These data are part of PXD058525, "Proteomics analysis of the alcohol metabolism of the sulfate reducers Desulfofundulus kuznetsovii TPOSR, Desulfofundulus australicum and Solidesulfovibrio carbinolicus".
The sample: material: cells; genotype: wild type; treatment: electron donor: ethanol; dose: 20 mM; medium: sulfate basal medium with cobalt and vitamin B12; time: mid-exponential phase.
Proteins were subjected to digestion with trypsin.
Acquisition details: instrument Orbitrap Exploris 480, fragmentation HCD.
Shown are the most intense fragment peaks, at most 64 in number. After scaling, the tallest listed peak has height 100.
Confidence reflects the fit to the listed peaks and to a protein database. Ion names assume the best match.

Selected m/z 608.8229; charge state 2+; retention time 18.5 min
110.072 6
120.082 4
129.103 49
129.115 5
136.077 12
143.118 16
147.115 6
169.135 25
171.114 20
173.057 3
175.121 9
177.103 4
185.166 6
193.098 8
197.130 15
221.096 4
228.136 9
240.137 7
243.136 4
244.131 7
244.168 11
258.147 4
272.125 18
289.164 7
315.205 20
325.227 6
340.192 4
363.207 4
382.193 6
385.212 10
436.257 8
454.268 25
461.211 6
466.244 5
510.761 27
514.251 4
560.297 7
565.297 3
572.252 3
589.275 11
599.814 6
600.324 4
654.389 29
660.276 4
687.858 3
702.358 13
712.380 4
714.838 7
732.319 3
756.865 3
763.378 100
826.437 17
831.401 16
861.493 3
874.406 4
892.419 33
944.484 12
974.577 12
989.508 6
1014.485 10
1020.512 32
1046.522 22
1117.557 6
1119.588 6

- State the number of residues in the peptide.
  12 amino acid residues.

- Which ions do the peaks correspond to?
  129.10  y1-18
136.08  imm. Y
143.12  a2
147.12  y1
171.11  b2
228.14  b3
315.21  y3
340.19  internal-PEL
385.21  y7(2+)
599.81  precursor-18(2+)
654.39  y6
826.44  y8
989.51  y9
1046.52  y10
1117.56  y11

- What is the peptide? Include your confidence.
  1) VAGYGDPELPAK (probable, 90%)

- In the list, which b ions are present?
  b2 and b3.

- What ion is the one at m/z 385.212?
  Identity of m/z 385.212: y7(2+) - the last 7 residues (DPELPAK), charge 2+.

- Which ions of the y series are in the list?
  y1, y3, y6, y7, y8, y9, y10 and y11.

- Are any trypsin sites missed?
  There are none.